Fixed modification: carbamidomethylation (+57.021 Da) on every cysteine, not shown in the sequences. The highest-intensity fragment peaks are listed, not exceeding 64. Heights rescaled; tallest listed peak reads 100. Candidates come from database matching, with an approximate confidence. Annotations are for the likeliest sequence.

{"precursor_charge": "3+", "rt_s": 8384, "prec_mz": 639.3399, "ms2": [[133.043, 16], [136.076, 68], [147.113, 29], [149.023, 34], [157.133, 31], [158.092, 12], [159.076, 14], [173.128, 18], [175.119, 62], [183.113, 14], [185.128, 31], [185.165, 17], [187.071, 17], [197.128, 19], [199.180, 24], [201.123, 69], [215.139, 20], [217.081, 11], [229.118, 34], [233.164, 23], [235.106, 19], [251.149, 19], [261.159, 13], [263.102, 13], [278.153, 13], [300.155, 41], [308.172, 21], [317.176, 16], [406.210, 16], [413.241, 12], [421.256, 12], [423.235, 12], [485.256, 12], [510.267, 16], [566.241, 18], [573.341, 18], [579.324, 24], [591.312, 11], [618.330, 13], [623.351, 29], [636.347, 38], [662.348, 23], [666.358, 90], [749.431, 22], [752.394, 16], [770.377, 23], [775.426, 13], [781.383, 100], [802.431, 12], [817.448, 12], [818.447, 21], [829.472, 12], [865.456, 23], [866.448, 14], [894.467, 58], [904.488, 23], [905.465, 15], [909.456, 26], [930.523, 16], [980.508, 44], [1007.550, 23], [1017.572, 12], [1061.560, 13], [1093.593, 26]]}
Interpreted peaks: {"y1": 175.12, "y3": 423.24, "y5": 579.32, "y6": 666.36, "y7": 781.38, "y8": 894.47, "y9": 1007.55, "b3": 308.17, "b4": 421.26, "b6": 636.35, "b7": 749.43, "b8": 909.46, "y1-NH3": 158.09, "y3-NH3": 406.21, "b6-H2O": 618.33, "imm(C(cam))": 133.04}
Proposed sequence: IGHLSQLCLLDSGVFTR
Conf.: very high
Other candidates: n/a
Modifications: only the fixed ones; Formula: C84H138N24O25S; Precursor error: -0.4 ppm; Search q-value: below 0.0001; Source protein: Putative erythroblast macrophage protein emp (A0A3Q0KC39); Species: Schistosoma mansoni

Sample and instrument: This sample is of Schistosoma mansoni origin. The sample: material: male head; time: adult, 45 days after mouse infection; sex: male. The proteins had been digested by trypsin.